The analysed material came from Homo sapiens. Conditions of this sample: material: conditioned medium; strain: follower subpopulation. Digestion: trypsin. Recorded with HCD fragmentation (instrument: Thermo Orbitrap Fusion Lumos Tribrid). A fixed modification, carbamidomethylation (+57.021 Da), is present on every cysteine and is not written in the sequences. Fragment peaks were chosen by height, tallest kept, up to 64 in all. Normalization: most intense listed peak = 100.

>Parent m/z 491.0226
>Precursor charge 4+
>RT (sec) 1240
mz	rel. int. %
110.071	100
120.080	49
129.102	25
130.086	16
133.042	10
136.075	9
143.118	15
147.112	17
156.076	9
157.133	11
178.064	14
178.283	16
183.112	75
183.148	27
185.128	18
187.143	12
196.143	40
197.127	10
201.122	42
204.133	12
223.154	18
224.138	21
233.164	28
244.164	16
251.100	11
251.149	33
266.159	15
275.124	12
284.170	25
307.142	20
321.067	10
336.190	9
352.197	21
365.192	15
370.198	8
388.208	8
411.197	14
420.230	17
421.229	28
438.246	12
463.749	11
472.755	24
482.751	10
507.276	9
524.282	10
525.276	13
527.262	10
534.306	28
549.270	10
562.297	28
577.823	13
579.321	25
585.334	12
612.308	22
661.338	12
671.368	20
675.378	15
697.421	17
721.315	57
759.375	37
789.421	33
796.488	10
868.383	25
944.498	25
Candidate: EVTLHLNPISSVHIHHK - 0.90
Theoretical neutral mass: 1960.0643 Da
Backbone bonds with an ion: 6 of 16
Protein: Transforming growth factor beta receptor type 3 (TGFBR3, Q03167)
Taxon: Homo sapiens
Peak labels:
110.071	immonium H
201.122	a(2)
789.421	b(7)-18
562.297	b(5)-18
421.229	y(3)
944.498	y(8)
284.170	y(2)
129.102	y(1)-18
472.755	y(8)^2
352.197	TLH internal
671.368	y(5)
147.112	y(1)
420.230	y(7)-18^2
130.086	y(1)-17
365.192	HLN internal
675.378	b(6)-18
266.159	y(2)-18
411.197	SSVH internal
577.823	y(10)^2
463.749	y(8)-18^2
336.190	y(5)^2
388.208	HIH internal